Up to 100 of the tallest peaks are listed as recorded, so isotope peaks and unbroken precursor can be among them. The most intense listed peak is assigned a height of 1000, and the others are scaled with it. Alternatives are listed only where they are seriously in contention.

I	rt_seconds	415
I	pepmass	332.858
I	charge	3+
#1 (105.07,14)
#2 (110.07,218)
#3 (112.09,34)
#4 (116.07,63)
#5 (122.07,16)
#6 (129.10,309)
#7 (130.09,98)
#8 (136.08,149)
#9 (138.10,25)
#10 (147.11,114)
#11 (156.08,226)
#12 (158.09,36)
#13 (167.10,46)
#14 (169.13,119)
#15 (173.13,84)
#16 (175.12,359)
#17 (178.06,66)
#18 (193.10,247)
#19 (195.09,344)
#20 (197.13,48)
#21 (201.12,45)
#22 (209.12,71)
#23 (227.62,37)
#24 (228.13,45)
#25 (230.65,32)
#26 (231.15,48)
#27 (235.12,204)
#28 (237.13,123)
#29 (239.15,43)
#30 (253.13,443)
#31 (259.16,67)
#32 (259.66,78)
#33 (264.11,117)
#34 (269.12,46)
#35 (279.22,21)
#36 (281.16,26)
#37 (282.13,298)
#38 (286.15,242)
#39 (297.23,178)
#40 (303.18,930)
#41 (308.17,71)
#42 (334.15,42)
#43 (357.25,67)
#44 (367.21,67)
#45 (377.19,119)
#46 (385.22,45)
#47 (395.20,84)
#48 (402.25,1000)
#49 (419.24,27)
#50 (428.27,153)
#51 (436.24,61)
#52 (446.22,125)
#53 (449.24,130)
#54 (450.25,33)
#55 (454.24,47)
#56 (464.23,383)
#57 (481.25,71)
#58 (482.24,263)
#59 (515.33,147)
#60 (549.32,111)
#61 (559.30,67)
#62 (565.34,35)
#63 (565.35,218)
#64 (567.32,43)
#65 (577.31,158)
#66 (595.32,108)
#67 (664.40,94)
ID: GHSLSLVQR (0.99)
Mods: none; Chemical formula: C42H73N15O13; Theoretical neutral mass: 995.5512 Da; Share of listed intensity explained: 52%; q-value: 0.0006; Measured neutral mass: 995.552 Da
Peaks accounted for: 110.07 Imm-H, 112.09 Imm-R-NH3, 158.09 y1-NH3, 173.13 int SL-CO, 175.12 y1, 195.09 b2, 201.12 int SL, 228.13 int VQ, 239.15 y6^3, 264.11 b3-H2O, 286.15 y2-NH3, 303.18 y2, 367.21 a4, 377.19 b4-H2O, 385.22 y3-NH3, 395.20 b4, 402.25 y3, 454.24 a5, 464.23 b5-H2O, 482.24 b5, 515.33 y4, 567.32 a6, 577.31 b6-H2O, 595.32 b6

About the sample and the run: Peptides were produced with trypsin as the protease.